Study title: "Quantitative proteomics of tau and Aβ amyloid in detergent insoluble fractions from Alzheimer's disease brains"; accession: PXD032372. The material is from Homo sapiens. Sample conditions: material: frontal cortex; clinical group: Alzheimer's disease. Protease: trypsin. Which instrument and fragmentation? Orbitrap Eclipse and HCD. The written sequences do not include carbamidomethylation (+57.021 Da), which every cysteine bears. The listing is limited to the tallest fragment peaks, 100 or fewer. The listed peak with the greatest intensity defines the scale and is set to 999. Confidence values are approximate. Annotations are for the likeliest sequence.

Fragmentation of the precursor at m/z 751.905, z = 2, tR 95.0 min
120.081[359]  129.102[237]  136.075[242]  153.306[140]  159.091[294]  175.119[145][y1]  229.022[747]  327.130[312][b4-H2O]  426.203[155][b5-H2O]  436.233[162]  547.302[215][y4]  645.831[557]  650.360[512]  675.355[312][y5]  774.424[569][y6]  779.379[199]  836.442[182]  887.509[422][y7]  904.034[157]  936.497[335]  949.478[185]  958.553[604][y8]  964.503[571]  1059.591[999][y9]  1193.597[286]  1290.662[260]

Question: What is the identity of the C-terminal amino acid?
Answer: The residue is arginine (R).

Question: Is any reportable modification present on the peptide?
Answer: Nope.

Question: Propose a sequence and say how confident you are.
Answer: EAGSVTALVQCVLR (prob. 99%)

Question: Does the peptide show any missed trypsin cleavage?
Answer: Count: 0.

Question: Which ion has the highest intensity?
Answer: m/z 1059.591 represents y9, namely the last 9 residues (TALVQCVLR), charge 1+.